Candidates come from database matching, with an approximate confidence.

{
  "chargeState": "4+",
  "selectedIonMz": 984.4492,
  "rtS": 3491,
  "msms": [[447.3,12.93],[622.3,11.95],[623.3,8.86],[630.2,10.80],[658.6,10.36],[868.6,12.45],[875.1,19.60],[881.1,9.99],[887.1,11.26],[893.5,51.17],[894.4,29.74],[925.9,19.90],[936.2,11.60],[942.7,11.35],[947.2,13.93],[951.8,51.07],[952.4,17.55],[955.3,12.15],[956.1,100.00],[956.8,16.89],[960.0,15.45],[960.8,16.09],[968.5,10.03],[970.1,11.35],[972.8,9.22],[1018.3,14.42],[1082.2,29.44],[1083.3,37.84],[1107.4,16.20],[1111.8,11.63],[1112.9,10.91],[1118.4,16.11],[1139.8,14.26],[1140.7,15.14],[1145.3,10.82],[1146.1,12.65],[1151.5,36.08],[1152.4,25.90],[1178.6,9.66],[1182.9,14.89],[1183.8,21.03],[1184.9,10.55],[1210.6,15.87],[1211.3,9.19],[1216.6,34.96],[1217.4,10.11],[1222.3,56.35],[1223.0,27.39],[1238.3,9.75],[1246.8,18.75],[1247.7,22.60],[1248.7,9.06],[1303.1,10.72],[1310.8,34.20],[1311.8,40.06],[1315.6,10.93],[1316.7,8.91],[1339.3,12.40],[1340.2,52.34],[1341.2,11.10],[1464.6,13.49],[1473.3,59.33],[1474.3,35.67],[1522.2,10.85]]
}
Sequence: AQINHNIAMQNGRVDGSNLEGGSQQGPST[+79.9663]PPNTPDPR
Posterior probability: 0.55
Close rivals: AQINHNIAMQNGRVDGSNLEGGSQQGPS[+79.9663]TPPNTPDPR - 0.30
The peaks do not settle the modification site.
From protein: Myozenin-2 (Myoz2, Q9JJW5)
Location: 79-115
Taxon: Mus musculus
Measured neutral mass: 3933.768 Da
Ions assigned under the best match:
893.5 → y8
447.3 → y8++
1315.6 → y12
951.8 → y18++
960.8 → b18++
1082.2 → b20++
1182.9 → b23++
1246.8 → b24++
1310.8 → b25++
1339.3 → b26++
1522.2 → b29++
1151.5 → b33+++
1183.8 → b34+++
1222.3 → b35+++
960.0 → parent-H3PO4++++
894.4 → y8 iso1
1316.7 → y12 iso1

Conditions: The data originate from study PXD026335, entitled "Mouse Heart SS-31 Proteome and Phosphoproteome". The sample under study is from Mus musculus. Experimental condition: material: heart; extract: phosphopeptide enrichment (Fe-IMAC); method: LTQ Orbitrap Velos, CID ion trap MS/MS. The proteins underwent trypsin digestion. Fragmentation method: CID. MS2 resolution: low (0.5 m/z tolerance).